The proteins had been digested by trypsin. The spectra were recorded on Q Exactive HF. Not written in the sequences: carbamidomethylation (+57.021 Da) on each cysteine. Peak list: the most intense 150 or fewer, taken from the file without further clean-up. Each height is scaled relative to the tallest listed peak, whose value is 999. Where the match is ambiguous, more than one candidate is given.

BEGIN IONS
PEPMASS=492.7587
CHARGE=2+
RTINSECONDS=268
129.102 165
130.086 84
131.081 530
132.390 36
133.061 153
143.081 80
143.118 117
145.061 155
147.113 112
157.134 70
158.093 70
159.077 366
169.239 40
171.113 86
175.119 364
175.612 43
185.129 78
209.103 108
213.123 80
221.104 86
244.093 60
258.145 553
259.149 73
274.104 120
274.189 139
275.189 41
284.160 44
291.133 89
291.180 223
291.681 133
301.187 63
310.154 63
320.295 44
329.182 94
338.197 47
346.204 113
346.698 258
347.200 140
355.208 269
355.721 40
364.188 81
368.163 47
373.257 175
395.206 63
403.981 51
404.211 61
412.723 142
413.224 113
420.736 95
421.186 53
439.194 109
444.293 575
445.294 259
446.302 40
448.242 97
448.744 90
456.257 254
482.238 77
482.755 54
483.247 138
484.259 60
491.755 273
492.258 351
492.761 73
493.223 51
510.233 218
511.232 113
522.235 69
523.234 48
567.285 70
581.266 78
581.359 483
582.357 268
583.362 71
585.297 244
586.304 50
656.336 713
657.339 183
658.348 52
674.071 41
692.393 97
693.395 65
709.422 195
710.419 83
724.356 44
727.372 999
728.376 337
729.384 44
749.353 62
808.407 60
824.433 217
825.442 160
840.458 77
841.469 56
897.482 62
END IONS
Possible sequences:
1. SGLAAETHAK (0.99)
Mass error: -0.8 ppm; Share of listed intensity explained: 36%; Bonds covered: 8 of 9; Measured neutral mass: 983.503 Da; Residues whose order the peaks leave open: H8-A9
Fragment matches: 147.113 = y1+; 355.208 = y3+; 456.257 = y4+; 585.297 = y5+; 656.336 = y6+; 727.372 = y7+; 364.188 = y7++; 840.458 = y8+; 420.736 = y8++; 897.482 = y9+; 145.061 = b2+; 258.145 = b3+; 329.182 = b4+; 129.102 = y1-H2O+; 130.086 = y1-NH3+; 567.285 = y5-H2O+; 749.353 = b8-H2O+; 301.187 = a4+; 492.761 = p++; 439.194 = internal AETH; 259.149 = b3+ isotope; 586.304 = y5+ isotope; 657.339 = y6+ isotope; 658.348 = y6+ 2nd isotope; 728.376 = y7+ isotope; 729.384 = y7+ 2nd isotope